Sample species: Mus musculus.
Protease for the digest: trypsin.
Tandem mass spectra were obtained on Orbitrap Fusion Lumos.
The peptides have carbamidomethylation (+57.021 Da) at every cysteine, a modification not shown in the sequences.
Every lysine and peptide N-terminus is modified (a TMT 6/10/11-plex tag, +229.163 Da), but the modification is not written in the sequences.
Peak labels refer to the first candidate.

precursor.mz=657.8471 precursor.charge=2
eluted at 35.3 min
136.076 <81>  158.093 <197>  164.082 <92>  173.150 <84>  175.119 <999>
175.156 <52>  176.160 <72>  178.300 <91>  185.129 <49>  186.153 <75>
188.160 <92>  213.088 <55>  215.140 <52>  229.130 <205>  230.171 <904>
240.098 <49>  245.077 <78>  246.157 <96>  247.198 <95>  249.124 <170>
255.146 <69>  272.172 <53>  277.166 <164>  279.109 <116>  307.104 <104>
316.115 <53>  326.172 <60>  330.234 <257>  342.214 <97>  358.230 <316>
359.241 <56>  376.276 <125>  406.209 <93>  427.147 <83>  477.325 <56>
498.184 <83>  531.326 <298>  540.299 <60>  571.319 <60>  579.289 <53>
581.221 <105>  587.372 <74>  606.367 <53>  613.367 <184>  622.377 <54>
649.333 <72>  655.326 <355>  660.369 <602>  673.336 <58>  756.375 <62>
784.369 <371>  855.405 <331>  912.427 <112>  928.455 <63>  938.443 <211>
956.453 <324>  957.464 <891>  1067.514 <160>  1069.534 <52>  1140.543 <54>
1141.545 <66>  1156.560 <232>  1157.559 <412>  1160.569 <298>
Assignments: y1 +R 175.119 | y2 +A 246.157 | y3 +L 359.241 | y5 +AT 531.326 | y6 +E 660.369 | y9 +E[-18.0106]AD 957.464 | b1 +Q 358.230 | b3 +E[-18.0106]A 540.299 | b4 +D 655.326 | b5 +E 784.369 | b6 +A 855.405 | b7 +T 956.453 | b8 +L 1069.534 | y1-NH3 158.093 | y2-NH3 229.130 | y3-NH3 342.214 | b7-H2O 938.443 | a1 330.234 | a5 756.375 | a7 928.455 | p-NH3++ 649.333 | int. LA 185.129 | int. TL 215.140 | int. DE 245.077 | int. ADE 316.115 | int. E[-18.0106]ADE 427.147 | whole tag 230.171
Proposed peptide: QE[-18.0106]ADEATLAR
Probability: 75%
Also possible: QEAD[-18.0106]EATLAR - 10%
Measured neutral mass: 1313.680 Da